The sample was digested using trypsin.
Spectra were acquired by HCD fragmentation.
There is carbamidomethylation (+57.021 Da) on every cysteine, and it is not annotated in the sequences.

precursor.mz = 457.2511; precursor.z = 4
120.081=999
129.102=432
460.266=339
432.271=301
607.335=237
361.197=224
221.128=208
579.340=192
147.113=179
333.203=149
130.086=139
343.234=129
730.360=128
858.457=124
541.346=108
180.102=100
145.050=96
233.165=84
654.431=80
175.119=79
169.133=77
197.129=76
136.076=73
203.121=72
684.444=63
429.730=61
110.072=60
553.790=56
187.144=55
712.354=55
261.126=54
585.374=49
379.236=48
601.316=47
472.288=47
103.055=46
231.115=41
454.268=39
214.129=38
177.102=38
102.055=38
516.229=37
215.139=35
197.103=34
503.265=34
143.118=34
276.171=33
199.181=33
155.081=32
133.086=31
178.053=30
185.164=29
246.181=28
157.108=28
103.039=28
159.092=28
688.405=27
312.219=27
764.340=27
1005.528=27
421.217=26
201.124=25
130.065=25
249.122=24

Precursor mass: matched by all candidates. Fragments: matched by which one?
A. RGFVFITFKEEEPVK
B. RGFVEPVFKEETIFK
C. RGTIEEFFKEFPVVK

The answer is A, RGFVFITFKEEEPVK. How many b and y ions match? 14 for A, 4 for B and 3 for C.

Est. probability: 99%
Fragment matches: 120.081: imm(F), 129.102: y1-18, 460.266: b4, 432.271: a4, 607.335: b5, 361.197: b3, 221.128: int. TF-28, 579.340: a5, 147.113: y1, 333.203: a3, 130.086: y1-17, 343.234: y3, 730.360: y6, 858.457: y7, 169.133: int. PV-28, 197.129: int. PV, 429.730: y7^2+, 553.790: y9^2+, 187.144: int. IT-28, 712.354: y6-18, 601.316: y5, 454.268: y4-18, 214.129: b2, 102.055: imm(E), 516.229: int. KEEE, 215.139: int. IT, 197.103: b2-17, 503.265: y8^2+, 276.171: int. FK, 246.181: y2, 1005.528: y8, 421.217: y7-17^2+, 249.122: int. TF